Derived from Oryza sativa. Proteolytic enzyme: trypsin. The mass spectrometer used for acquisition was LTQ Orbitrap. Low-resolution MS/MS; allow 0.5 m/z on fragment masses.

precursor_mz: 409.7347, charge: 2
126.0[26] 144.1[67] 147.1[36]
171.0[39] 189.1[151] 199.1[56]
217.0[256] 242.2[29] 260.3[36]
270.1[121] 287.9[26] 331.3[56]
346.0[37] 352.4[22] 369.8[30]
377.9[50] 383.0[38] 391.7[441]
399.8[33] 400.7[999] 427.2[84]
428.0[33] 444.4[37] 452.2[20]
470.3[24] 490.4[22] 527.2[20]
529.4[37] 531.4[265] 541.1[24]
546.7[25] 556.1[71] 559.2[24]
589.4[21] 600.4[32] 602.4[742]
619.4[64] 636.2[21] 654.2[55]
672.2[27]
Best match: DTASIALK
Probability: 0.99
Also possible: none found
PTMs: none
Chemical formula: C35H63N9O13
Theoretical neutral mass: 817.4545 Da
Error: +0.4 ppm
Bond coverage: 6 of 7
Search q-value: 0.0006
Measured neutral mass: 817.455 Da
Marked peaks:
m/z 147.1: y1 +K
m/z 331.3: y3 +AL
m/z 444.4: y4 +I
m/z 531.4: y5 +S
m/z 602.4: y6 +A
m/z 217.0: b2 +DT
m/z 559.2: b6
m/z 199.1: b2-H2O
m/z 270.1: b3-H2O
m/z 470.3: b5-H2O
m/z 189.1: a2
m/z 400.7: precursor-H2O 2+